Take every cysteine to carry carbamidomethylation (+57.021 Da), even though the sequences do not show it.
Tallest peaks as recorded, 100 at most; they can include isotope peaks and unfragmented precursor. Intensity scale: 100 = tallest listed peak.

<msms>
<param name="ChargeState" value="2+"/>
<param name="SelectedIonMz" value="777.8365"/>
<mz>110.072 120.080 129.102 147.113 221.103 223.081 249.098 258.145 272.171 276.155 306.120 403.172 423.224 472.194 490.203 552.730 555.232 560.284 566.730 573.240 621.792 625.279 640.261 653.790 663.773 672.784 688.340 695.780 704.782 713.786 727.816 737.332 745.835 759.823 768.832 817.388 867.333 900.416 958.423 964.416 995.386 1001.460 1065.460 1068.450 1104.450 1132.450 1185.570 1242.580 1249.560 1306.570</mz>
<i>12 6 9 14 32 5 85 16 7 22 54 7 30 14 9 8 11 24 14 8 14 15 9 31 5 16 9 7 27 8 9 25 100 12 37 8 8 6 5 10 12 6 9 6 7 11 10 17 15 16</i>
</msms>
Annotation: imm H 110.07, imm F 120.08, y1-H2O 129.10, y1 147.11, a2 221.10, b2 249.10, y2-H2O 258.15, y2 276.16, b3 306.12, b4 403.17, y3 423.22, b5-H2O 472.19, b5 490.20, y4 560.28, b10 2+ 566.73, b6-H2O 573.24, y11-CH4SO 2+ 621.79, y10 2+ 625.28, b11 2+ 640.26, y11 2+ 653.79, y5 688.34, b12-H2O 2+ 695.78, b12 2+ 704.78, precursor-CH4SO 2+ 745.84, precursor-H2O 2+ 768.83, y6 817.39, b8 867.33, y7-CH4SO 900.42, y7 964.42, b9 995.39, y8 1065.46, b10-CH4SO 1068.45, a10 1104.45, b10 1132.45, y11-CH4SO 1242.58, y10 1249.56, y11 1306.57
Candidates, best first:
1. (-17.03)-QHGPSTM(+15.99)EQHFEK, firm
Modified residues: cyclisation to pyroglutamate on the N-terminus and oxidation on M7; Molecular formula: C66H95N19O23S; Monoisotopic mass: 1553.6569 Da; Bonds covered: 11 of 12; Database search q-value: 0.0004; Neutral mass: 1553.658 Da

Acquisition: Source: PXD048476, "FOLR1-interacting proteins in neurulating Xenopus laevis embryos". organism=Xenopus laevis. Proteolysis was carried out with trypsin. Mass spectrometer: Q Exactive.